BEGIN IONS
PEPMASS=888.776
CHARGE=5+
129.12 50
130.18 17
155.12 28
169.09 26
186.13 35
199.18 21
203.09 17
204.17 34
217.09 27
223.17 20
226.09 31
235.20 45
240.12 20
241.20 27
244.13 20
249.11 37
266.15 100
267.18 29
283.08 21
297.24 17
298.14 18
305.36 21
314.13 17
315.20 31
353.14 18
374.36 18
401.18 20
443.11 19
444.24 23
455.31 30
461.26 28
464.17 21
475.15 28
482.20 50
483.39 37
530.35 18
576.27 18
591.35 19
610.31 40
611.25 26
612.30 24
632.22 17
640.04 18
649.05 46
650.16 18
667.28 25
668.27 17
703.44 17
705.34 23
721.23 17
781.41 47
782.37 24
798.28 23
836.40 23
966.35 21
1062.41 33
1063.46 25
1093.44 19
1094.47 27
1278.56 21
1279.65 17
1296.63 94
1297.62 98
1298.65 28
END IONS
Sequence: unidentified

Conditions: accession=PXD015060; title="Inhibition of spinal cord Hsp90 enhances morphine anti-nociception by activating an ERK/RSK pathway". organism=Mus musculus. Sample details: material: spinal cord lysate; extract: SDS-PAGE gel slice, in-gel trypsin digest. The peptides were measured on Orbitrap Fusion Lumos. Expect fragment mass errors of up to 0.5 m/z.